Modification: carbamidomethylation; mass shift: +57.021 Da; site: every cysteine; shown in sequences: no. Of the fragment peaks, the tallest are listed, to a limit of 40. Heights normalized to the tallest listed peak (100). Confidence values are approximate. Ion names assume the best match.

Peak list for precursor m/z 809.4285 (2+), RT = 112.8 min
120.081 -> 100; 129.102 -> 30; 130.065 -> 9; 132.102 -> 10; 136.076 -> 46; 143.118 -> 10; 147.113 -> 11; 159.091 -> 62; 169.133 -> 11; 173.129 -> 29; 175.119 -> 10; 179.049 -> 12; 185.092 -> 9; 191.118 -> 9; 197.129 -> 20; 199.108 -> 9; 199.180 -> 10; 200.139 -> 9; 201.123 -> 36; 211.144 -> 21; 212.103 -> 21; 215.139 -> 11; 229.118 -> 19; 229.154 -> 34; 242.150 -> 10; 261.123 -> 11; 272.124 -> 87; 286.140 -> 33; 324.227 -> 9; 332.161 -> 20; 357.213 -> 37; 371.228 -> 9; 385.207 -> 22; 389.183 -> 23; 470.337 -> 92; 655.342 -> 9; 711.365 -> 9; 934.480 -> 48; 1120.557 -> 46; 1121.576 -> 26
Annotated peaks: 147.11 = y_1, 470.34 = y_4, 934.48 = y_8, 1120.56 = y_9, 272.12 = b_3, 385.21 = b_4, 129.10 = a_2, 357.21 = a_4, 201.12 = int DL-CO, 211.14 = int PL, 229.12 = int DL, 286.14 = int GDL, 324.23 = int PLL, 136.08 = imm Y, 159.09 = imm W
Peptide call: VGDLLWGYEDPLLK, probability 0.90
Modified residues: none
Error: -1.6 ppm
Share of listed intensity explained: 58%
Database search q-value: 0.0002
Protein match: Lysosome membrane protein 2c (scarb2c, A0AB13A953)
Protein positions: 174-187
Precursor neutral mass: 1616.842 Da
Residues whose order the peaks leave open: V1-D3, G7-D10, P11-L13

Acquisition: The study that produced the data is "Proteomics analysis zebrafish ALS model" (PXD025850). Taxonomy: Danio rerio. Proteins were cut into peptides with trypsin. Mass spectrometer used: Q Exactive.